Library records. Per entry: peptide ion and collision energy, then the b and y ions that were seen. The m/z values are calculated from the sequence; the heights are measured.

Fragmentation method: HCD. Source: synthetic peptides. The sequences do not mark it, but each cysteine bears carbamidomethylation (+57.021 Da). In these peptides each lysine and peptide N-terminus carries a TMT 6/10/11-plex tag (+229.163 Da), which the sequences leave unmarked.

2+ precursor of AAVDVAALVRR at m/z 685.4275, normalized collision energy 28
175.119 100 y1
301.207 19 b1
331.220 4 y2
372.244 17 b2
392.761 3 y7++
430.288 1 y3
471.313 10 b3
543.373 2 y4
586.340 54 b4
598.372 21 b10++
614.410 2 y5
756.445 14 b6
784.515 27 y7
827.482 21 b7
899.542 7 y8
940.567 19 b8
998.611 5 y9
1039.635 15 b9
1195.736 45 b10

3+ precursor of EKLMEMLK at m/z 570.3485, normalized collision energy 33
358.739 24 b2++
359.213 8 b1
376.276 58 y1
415.281 49 b3++
480.801 60 b4++
489.360 35 y2
545.323 100 b5++
610.843 34 b6++
620.400 45 y3
667.385 21 b7++
675.916 17 y7++
749.443 35 y4
880.483 15 y5
993.567 9 y6

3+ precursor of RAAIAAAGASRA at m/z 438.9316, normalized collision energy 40
193.639 23 b1++
229.158 14 b2++
246.156 4 y2
264.676 42 b3++
266.646 2 y6++
321.218 23 b4++
333.188 13 y3
356.737 46 b5++
386.271 5 b1
392.256 45 b6++
404.225 12 y4
427.774 28 b7++
456.285 68 b8++
457.308 8 b2
461.247 100 y5
491.803 18 b9++
528.346 17 b3
532.284 80 y6
535.319 7 b10++
603.321 59 y7
641.430 13 b4
674.358 28 y8
712.467 12 b5
783.504 7 b6
787.442 5 y9
854.541 2 b7
858.479 4 y10
911.562 6 b8
929.516 4 y11

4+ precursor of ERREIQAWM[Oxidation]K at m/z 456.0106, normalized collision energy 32
258.161 8 b2++
262.159 7 y2++
267.491 11 b4+++
305.185 4 b5+++
336.211 12 b3++
347.872 45 b6+++
355.199 5 y3++
359.213 7 b1
371.551 42 b7+++
376.276 100 y1
400.732 8 b4++
433.577 72 b8+++
457.274 12 b5++
482.589 14 b9+++
488.277 1 y9+++
515.314 1 b2
521.304 57 b6++
523.311 70 y2
556.822 92 b7++
649.862 28 b8++
709.390 8 y3
780.428 3 y4

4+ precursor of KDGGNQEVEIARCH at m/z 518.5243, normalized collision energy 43
156.077 28 y1
236.608 1 y3++
272.126 4 y4++
294.218 3 b1++
316.107 12 y2
328.668 5 y5++
351.731 38 b2++
380.242 23 b3++
393.190 1 y6++
408.753 48 b4++
442.724 1 y7++
465.774 100 b5++
472.209 8 y3
529.803 85 b6++
543.246 32 y4
585.997 1 b12+++
587.428 1 b1
594.325 71 b7++
643.859 8 b8++
656.330 29 y5
702.455 2 b2
708.380 7 b9++
785.372 38 y6
800.441 1 b11++
816.498 1 b4
884.441 14 y7
930.541 5 b5
1013.483 2 y8
1187.642 1 b7

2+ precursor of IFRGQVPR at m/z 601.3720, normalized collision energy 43
175.119 100 y1
250.153 4 y4++
272.172 62 y2
343.254 56 b1
352.226 12 b4++
356.714 5 y6++
371.240 8 y3
416.256 40 b5++
430.248 9 y7++
465.790 15 b6++
490.323 26 b2
499.299 8 y4
556.320 47 y5
646.424 10 b3
703.445 30 b4
712.421 6 y6
831.504 22 b5
859.490 7 y7
930.572 16 b6